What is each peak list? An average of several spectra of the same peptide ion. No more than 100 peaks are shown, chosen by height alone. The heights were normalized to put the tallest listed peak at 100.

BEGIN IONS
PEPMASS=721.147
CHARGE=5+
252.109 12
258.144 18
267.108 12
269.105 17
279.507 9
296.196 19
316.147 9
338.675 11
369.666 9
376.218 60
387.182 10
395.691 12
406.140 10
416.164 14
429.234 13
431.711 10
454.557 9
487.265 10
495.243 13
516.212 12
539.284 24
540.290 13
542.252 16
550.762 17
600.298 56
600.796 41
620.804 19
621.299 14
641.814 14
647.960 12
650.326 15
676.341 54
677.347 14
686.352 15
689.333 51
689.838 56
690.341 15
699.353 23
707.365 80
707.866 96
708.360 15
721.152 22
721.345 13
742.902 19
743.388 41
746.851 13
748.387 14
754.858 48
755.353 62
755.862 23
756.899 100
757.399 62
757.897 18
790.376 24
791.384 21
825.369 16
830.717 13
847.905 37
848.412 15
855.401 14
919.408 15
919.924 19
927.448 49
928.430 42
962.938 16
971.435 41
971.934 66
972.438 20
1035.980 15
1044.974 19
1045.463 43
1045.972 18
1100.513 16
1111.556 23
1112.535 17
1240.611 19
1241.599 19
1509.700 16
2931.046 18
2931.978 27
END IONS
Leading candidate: LTVDKSRWQQGNVFSC[Carbamidomethyl]SVMHEALHN[Deamidated]HYTQK
Estimated probability: 50%
Runners-up: LTVDKSRWQQGN[Deamidated]VFSC[Carbamidomethyl]SVMHEALHNHYTQK [25%]; LTVDKSRWQQ[Deamidated]GNVFSC[Carbamidomethyl]SVMHEALHNHYTQK [5%]; LTVDKSRWQ[Deamidated]QGNVFSC[Carbamidomethyl]SVMHEALHNHYTQK [5%]
The doubt is over which residue is modified.
Peak annotations (first sequence): 376.22 (y3) | 539.28 (y4) | 676.34 (y5) | 338.68 (y5²⁺) | 928.43 (y7) | 1112.54 (y9) | 1241.60 (y10) | 689.84 (y11²⁺) | 1509.70 (y12) | 755.35 (y12²⁺) | 971.93 (y16²⁺) | 1045.46 (y17²⁺) | 429.23 (b4) | 707.37 (b12²⁺) | 756.90 (b13²⁺) | 830.72 (b21³⁺) | 258.14 (y2-NH3) | 387.18 (y6-H2O²⁺) | 746.85 (y12-NH3²⁺) | 919.41 (y15-H2O²⁺) | 919.92 (y15-NH3²⁺) | 962.94 (y16-H2O²⁺) | 296.20 (b3-H2O) | 641.81 (b11-NH3²⁺) | 748.39 (b13-NH3²⁺) | 721.15 (prec⁵⁺) | 267.11 (internal HE) | 269.11 (internal MH) | 316.15 (internal TVD) | 487.27 (internal DKSR) | 540.29 (y4 M+1) | 677.35 (y5 M+1) | 690.34 (y11²⁺ M+1) | 707.87 (b12²⁺ M+1) | 708.36 (b12²⁺ M+2) | 721.35 (prec⁵⁺ M+1) | 755.86 (y12²⁺ M+1) | 757.40 (b13²⁺ M+1) | 757.90 (b13²⁺ M+2) | 972.44 (y16²⁺ M+1) | 1045.97 (y17²⁺ M+1)

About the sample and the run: How were the ions fragmented? By HCD.